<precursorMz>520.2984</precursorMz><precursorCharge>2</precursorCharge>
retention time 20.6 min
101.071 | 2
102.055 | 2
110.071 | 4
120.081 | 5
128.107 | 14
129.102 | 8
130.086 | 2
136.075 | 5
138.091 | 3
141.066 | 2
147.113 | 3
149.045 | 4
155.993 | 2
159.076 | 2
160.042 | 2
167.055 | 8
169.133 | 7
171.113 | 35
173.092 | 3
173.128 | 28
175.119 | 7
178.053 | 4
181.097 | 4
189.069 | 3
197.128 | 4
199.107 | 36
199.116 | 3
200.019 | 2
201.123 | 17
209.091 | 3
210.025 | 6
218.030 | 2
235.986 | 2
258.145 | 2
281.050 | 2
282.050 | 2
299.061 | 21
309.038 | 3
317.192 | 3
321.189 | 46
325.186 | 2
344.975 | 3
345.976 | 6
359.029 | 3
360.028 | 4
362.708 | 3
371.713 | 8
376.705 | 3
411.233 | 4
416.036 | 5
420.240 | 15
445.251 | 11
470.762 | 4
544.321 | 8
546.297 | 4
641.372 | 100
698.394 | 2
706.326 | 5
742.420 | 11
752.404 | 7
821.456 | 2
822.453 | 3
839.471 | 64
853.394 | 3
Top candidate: VTPTPVQAAR
Match confidence: very high
Molecular formula: C45H78N14O14 | Monoisotopic mass: 1038.5822 Da | Explained intensity: 71% | Backbone bonds with an ion: 8 of 9
Matched peaks: y6 641.372, y8 839.471, y6^2 321.189, int TP 199.107, int TP-CO 171.113, a2 173.128, b2 201.123, y8^2 420.240, y7 742.420, y4 445.251, y5 544.321, y7^2 371.713, int PV-CO 169.133, y1 175.119, int PV 197.128, y9^2 470.762, y8-H2O^2 411.233, int TP-H2O 181.097, y3 317.192, y7-H2O^2 362.708, y8-NH3 822.453, int PVQ 325.186, y8-H2O 821.456, imm(Q) 101.071

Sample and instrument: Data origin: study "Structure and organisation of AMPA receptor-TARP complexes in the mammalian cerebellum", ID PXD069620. Species: Sus scrofa domesticus. For digestion, trypsin was used. Recorded with HCD fragmentation (instrument: Q Exactive Plus).